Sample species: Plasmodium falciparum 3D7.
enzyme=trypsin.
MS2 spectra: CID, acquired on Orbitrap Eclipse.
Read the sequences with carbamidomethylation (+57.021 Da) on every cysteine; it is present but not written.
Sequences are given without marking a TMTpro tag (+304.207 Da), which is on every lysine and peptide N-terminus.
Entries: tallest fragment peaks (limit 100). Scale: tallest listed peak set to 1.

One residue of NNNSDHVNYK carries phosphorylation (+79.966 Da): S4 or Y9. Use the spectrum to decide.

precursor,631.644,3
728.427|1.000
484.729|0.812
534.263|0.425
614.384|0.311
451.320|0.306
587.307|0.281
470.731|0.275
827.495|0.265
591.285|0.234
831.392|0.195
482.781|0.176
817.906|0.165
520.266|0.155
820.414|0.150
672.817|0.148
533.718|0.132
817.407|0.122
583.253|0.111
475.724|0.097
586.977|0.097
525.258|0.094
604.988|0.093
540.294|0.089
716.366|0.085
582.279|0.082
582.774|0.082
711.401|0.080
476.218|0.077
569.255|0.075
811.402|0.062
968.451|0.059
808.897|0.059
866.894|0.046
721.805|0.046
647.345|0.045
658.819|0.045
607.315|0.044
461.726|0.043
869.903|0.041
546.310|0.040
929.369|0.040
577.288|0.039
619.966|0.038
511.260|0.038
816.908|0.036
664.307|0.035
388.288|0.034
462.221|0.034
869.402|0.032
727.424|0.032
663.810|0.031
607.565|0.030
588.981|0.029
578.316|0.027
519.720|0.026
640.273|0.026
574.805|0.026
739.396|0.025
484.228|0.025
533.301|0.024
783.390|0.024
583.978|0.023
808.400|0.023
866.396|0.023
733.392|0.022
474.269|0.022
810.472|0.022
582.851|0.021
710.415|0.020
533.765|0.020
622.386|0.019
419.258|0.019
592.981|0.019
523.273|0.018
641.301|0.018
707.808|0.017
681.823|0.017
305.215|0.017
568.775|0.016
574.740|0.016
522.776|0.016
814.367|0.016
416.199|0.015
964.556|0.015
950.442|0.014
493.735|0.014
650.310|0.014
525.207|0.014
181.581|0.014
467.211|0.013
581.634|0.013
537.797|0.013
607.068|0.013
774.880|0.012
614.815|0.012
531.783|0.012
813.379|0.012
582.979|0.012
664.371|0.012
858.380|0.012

It is on S4, making the peptide NNNS[Phospho]DHVNYK. Compatible with y2 at 614.384, y3 at 728.427 and y4 at 827.495: S4. Not compatible: Y9.

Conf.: 99%
Fragment assignments:
- y3, 728.43
- b6-H3PO4++, 484.73
- b7-H3PO4++, 534.26
- y2, 614.38
- y1, 451.32
- y4, 827.50
- b8-H3PO4++, 591.29
- b5-H3PO4, 831.39
- y5++, 482.78
- b9-H3PO4++, 672.82
- b6++, 533.72
- b7++, 583.25
- y6++, 540.29
- b4-H3PO4, 716.37
- y3-NH3, 711.40
- b6-H3PO4, 968.45
- b9++, 721.81
- b3, 647.35
- b5, 929.37
- b8++, 640.27
- y7-H3PO4++, 574.81
- b2, 533.30
- y5-NH3++, 474.27
- y4-NH3, 810.47
- y3-H2O, 710.42
- b1, 419.26
- cleaved tag, 305.22
- b7-NH3++, 574.74
- y7+++, 416.20
- y5, 964.56
- b6-NH3++, 525.21
- y6-NH3++, 531.78